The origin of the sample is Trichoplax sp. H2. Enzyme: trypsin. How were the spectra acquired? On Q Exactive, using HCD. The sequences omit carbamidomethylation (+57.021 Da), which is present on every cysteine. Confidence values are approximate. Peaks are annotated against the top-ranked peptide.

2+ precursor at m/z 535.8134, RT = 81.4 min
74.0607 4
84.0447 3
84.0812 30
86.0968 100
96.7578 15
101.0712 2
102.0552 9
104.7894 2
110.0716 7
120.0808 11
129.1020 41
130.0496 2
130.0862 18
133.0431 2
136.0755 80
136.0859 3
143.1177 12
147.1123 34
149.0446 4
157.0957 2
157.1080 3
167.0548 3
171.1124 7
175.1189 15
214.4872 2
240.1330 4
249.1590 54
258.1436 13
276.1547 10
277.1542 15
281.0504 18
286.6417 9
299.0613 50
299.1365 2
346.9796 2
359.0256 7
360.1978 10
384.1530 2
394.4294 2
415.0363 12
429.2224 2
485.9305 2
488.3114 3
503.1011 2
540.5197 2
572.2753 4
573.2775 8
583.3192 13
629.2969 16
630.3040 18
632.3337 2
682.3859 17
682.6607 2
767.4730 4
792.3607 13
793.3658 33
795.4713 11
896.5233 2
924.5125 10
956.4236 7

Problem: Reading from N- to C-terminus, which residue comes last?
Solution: K = lysine.

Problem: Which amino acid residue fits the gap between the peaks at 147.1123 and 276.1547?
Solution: Taking the difference yields 129.0424, in agreement with glutamate (E), residue mass 129.0426.

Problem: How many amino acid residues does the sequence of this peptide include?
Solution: It contains 9 residues.

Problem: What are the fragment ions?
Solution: 86.0968 = imm(L/I); 129.1020 = y1-H2O; 147.1123 = y1; 84.0812 = imm(K-NH3); 130.0862 = y1-NH3; 682.3859 = b6; 258.1436 = y2-H2O; 583.3192 = b5; 795.4713 = b7; 276.1547 = y2; 924.5125 = b8; 102.0552 = imm(E); 767.4730 = a7; 84.0447 = imm(E-H2O); 488.3114 = y4; 896.5233 = a8

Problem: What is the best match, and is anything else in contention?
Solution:
  RLPSEVLEK [very strong, 98%]
Likely interfering peptide: IYYGPDANR (2+, m/z 534.76): 175.1189 = y1; 277.1542 = b2; 360.1978 = y3; 572.2753 = y5; 629.2969 = y6; 792.3607 = y7